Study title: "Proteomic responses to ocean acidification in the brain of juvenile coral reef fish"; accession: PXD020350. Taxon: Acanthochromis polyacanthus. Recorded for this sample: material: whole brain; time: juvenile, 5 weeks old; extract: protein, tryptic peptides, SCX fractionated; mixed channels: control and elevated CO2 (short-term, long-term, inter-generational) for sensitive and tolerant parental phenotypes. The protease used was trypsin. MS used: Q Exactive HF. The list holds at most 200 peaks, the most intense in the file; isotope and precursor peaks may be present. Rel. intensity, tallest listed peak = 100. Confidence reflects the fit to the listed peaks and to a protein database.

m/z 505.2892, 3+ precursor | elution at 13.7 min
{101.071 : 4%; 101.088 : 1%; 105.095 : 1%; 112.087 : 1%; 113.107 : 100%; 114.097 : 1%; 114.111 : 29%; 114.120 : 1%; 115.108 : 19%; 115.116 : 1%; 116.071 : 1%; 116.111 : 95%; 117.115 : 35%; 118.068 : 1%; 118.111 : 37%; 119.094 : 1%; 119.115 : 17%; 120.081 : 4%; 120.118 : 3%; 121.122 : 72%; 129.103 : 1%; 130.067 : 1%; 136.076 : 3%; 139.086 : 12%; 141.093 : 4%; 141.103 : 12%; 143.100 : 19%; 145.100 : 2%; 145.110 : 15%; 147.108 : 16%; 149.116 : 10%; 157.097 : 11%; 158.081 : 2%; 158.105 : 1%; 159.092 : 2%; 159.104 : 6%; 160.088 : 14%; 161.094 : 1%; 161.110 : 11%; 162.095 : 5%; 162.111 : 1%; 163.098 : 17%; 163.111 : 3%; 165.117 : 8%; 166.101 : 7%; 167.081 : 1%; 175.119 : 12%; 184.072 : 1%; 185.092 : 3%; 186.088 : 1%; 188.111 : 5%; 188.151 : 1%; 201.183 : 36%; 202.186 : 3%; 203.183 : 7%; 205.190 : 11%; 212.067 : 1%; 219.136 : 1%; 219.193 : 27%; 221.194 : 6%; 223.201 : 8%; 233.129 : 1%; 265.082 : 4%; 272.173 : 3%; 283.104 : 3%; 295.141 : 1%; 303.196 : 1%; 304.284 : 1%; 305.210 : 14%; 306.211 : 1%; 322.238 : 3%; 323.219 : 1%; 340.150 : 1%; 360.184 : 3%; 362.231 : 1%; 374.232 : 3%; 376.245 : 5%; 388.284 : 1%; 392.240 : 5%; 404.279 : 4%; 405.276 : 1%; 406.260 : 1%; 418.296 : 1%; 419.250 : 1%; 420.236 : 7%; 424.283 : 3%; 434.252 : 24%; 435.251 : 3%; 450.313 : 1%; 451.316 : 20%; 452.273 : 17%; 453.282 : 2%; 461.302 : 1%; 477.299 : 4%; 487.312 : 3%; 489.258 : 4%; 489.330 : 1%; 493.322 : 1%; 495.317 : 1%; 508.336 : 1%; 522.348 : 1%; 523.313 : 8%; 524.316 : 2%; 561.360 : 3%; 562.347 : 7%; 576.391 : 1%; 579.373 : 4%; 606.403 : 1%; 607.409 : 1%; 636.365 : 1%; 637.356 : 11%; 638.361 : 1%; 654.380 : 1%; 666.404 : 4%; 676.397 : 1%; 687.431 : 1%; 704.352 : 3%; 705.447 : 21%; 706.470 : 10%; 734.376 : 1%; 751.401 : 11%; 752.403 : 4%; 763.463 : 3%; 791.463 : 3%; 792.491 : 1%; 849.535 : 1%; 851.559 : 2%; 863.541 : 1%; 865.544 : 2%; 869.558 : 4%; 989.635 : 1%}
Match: (itraq8)-FANNPSQK(itraq8)
ID confidence: confident
Explained intensity: 53%
Cleavages seen: 7 of 7
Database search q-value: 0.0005
Precursor neutral mass: 1512.846 Da
Peak annotations:
101.071	immonium Q
113.107	reporter ion
114.111	reporter ion
114.120	reporter ion
115.108	reporter ion
115.116	reporter ion
116.111	reporter ion
117.115	reporter ion
118.111	reporter ion
119.115	reporter ion
120.118	reporter ion
121.122	reporter ion
305.210	cleaved tag
306.211	cleaved tag iso1
424.283	a1
451.316	y1
452.273	b1
495.317	a2
523.313	b2
524.316	b2 iso1
561.360	y2-H2O
562.347	y2-NH3
579.373	y2
637.356	b3
638.361	b3 iso1
666.404	y3
734.376	b4-NH3
751.401	b4
752.403	b4 iso1
763.463	y4